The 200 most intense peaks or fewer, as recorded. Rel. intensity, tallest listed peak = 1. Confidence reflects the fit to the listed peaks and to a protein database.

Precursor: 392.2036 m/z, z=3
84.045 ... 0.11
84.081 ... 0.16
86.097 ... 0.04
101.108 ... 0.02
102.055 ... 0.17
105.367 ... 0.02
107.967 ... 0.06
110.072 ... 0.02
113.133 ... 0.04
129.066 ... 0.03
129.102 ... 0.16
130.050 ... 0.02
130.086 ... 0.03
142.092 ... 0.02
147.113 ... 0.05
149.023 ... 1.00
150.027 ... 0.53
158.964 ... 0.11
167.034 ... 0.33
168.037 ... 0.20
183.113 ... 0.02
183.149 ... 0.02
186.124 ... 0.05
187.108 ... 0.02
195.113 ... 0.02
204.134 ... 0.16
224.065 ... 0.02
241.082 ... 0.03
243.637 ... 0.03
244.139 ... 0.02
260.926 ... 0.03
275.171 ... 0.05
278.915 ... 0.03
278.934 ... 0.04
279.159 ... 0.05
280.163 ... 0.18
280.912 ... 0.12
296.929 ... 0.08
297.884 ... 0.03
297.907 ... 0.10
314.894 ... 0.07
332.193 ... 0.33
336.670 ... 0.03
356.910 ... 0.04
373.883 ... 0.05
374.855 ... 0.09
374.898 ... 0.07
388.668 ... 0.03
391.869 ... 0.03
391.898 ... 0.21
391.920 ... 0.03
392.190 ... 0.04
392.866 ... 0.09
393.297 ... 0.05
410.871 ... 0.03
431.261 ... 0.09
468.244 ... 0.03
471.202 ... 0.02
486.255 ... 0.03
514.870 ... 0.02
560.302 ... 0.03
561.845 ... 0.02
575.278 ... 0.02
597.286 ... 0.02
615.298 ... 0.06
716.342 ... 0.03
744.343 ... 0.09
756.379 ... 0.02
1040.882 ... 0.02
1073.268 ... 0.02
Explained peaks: 84.045 imm E-H2O; 84.081 imm K-NH3; 101.108 a1; 102.055 imm E; 129.102 y1-H2O; 130.086 y1-NH3; 147.113 y1; 186.124 y2-H2O; 187.108 y2-NH3; 204.134 y2; 275.171 y3; 332.193 y4; 431.261 y5; 468.244 b4-H2O; 486.255 b4; 560.302 y6; 597.286 b5-H2O; 615.298 b5; 716.342 a6; 744.343 b6
Suggested sequence: KVEEEEVGAGK (prob. 99%)
Mods: none; Theoretical neutral mass: 1173.5877 Da; Taxon: Candidatus Nitrosocaldus; Neutral mass: 1173.589 Da

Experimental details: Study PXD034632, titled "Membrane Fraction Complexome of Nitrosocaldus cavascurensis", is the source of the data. Sample source (organism): Candidatus Nitrosocaldus cavascurensis. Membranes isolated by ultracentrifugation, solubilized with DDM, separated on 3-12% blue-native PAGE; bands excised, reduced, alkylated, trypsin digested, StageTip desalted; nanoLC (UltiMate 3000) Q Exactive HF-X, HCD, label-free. Recorded for this sample: material: cell membrane fraction; medium: freshwater medium with 1 mM ammonium chloride and 1 mM pyruvate; setting: bioreactor batch culture at 68 °C, pH 7.0; extract: n-dodecyl-beta-D-maltoside solubilized membrane proteins, blue-native PAGE gel bands. Proteins were cut into peptides with trypsin. These are deconvoluted peaks, so an ion of higher charge, the precursor included, can appear at its 1+ m/z.